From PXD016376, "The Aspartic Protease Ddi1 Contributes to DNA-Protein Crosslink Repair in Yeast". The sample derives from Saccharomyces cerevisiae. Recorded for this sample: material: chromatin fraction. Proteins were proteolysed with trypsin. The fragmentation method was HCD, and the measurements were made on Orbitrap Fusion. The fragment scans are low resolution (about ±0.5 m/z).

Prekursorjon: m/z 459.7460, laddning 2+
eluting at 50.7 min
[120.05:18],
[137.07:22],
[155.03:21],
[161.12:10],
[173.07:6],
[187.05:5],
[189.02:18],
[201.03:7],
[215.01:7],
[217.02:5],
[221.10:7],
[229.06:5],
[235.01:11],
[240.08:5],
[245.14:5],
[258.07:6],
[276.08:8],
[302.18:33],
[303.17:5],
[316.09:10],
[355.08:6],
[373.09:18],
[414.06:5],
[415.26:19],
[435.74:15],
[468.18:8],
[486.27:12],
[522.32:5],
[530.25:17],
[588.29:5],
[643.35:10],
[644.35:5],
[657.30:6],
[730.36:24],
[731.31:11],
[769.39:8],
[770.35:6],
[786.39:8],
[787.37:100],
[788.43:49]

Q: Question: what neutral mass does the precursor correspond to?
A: The expression (m/z − 1.00728) × 2 evaluates to 917.477 Da.

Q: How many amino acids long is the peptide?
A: The peptide is 8 residues long.

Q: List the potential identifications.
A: MGSLDLFK[Label:13C(6)15N(2)] (prob. 0.99)

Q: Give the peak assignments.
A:
y7+ 787.37
y7+ iso1 788.43
y2+ 302.18
y6+ 730.36
y1-H2O+ 137.07
y1+ 155.03
y3+ 415.26
imm. F 120.05
b2+ 189.02
y4+ 530.25
y6+ iso1 731.31
y5+ 643.35
a2+ 161.12
y7-H2O+ 769.39
b3+ 276.08
b3-H2O+ 258.07
y5+ iso1 644.35

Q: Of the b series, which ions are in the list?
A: b2 and b3.

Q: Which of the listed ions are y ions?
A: y1, y2, y3, y4, y5, y6 and y7.